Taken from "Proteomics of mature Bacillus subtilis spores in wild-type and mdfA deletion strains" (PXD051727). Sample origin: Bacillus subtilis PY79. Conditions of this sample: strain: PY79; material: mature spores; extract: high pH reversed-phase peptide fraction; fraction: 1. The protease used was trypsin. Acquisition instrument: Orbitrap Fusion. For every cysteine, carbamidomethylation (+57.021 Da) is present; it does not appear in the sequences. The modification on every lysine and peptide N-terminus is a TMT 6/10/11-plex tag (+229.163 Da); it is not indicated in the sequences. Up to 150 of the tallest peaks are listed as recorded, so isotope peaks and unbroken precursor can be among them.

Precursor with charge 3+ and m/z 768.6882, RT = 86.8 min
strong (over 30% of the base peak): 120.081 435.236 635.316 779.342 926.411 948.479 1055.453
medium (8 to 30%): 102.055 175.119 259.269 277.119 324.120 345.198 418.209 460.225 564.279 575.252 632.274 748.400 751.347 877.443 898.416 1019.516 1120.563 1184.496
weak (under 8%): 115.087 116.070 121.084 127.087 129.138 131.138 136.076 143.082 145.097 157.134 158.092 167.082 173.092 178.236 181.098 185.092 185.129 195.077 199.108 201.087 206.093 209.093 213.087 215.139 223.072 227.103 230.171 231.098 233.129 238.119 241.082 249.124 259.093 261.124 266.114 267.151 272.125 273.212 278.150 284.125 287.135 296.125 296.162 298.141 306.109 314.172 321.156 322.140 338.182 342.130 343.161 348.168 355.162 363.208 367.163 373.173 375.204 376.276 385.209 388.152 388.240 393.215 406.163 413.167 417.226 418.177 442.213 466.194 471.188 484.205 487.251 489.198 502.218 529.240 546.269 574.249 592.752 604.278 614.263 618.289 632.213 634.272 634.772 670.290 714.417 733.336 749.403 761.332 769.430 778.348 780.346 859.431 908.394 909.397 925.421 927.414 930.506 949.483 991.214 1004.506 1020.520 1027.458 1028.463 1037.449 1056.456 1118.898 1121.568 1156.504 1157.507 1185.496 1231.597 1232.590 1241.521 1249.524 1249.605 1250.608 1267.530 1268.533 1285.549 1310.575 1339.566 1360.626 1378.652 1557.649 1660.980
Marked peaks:
mz,ion
102.055,immonium E
115.087,AA-CO internal
120.081,immonium F
121.084,immonium F isotope
129.138,tag reporter
131.138,tag reporter
136.076,immonium Y
143.082,AA internal
145.097,TA-CO internal
157.134,IA-CO internal
158.092,y1-NH3
173.092,TA internal
175.119,y1
185.129,IA internal
199.108,EP-CO internal
201.087,AE internal
209.093,EP-H2O internal
213.087,ET-H2O internal
227.103,EP internal
230.171,tag ion
231.098,ET internal
233.129,PY-CO internal
241.082,EE-H2O internal
249.124,FE-CO internal
259.093,EE internal
261.124,PY internal
272.125,AAE internal
277.119,FE internal
296.162,AEI-H2O internal
298.141,AEP internal
314.172,AEI internal
321.156,y2-NH3
338.182,y2
345.198,b1
373.173,ETAA internal
385.209,AAEI internal
388.152,FEE-H2O internal
406.163,FEE internal
417.226,y3-H2O
418.209,y3-NH3
435.236,y3
442.213,b2-H2O
460.225,b2
546.269,y4-H2O
564.279,y4
575.252,b3
604.278,a4
614.263,b4-H2O
618.289,y5-NH3
632.274,b4
635.316,y5
748.400,y6
749.403,y6 isotope
751.347,a5
761.332,b5-H2O
779.342,b5
780.346,b5 isotope
859.431,y7-H2O
877.443,y7
898.416,a6
908.394,b6-H2O
909.397,b6-H2O isotope
926.411,b6
927.414,b6 isotope
948.479,y8
949.483,y8 isotope
1019.516,y9
1020.520,y9 isotope
1027.458,a7
1028.463,a7 isotope
1037.449,b7-H2O
1055.453,b7
1056.456,b7 isotope
1120.563,y10
1121.568,y10 isotope
1156.504,a8
1157.507,a8 isotope
1184.496,b8
1185.496,b8 isotope
1231.597,y11-H2O
1232.590,y11-NH3
1249.605,y11
1250.608,y11 isotope
1267.530,b9-H2O
1268.533,b9-H2O isotope
1285.549,b9
1339.566,b10-NH3
1378.652,y12
Top hit: DN[Deamidated]DGFFEETAAEIAEPYR 0.99
Modified residues: deamidation on N2
Theoretical neutral mass: 2303.0433 Da
Precursor error: -0.2 ppm
Bonds covered: 17 of 17
From protein: Uncharacterized protein YqfX (yqfX, P54481)
Taxon: Bacillus subtilis
Order not shown by the fragments: none